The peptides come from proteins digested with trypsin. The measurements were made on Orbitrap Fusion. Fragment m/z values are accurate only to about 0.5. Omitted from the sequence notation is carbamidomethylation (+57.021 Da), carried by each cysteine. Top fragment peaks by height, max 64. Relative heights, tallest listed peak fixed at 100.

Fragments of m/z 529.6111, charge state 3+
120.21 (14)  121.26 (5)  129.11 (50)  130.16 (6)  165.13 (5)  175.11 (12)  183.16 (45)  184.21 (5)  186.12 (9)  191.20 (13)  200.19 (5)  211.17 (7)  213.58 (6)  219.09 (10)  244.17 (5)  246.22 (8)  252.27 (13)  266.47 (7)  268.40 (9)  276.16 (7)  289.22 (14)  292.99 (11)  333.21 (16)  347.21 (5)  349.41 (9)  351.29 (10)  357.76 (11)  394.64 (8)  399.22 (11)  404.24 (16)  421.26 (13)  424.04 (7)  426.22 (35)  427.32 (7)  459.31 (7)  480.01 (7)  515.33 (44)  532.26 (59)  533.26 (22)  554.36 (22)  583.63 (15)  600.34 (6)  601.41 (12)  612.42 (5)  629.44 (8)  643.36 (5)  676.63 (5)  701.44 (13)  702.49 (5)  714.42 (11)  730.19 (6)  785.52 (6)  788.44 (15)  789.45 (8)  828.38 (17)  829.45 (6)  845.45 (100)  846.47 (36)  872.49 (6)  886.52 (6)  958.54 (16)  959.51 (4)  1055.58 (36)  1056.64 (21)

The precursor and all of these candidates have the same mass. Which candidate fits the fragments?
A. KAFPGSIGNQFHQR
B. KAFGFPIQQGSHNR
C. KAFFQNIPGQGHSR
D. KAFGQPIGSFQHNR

Option D. The matched b and y ions number 10 for A, 10 for B, 7 for C and 21 for D.

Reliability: 99%
Fragment annotation:
* 175.11 = y1
* 289.22 = y2
* 426.22 = y3
* 554.36 = y4
* 701.44 = y5
* 351.29 = y5++
* 788.44 = y6
* 845.45 = y7
* 958.54 = y8
* 480.01 = y8++
* 1055.58 = y9
* 730.19 = y13++
* 200.19 = b2
* 347.21 = b3
* 404.24 = b4
* 532.26 = b5
* 629.44 = b6
* 886.52 = b9
* 828.38 = y7-NH3
* 183.16 = b2-NH3
* 515.33 = b5-NH3
* 601.41 = a6
* 120.21 = F immonium
* 427.32 = y3 13C
* 533.26 = b5 13C
* 702.49 = y5 13C
* 789.45 = y6 13C
* 829.45 = y7-NH3 13C
* 846.47 = y7 13C
* 959.51 = y8 13C
* 1056.64 = y9 13C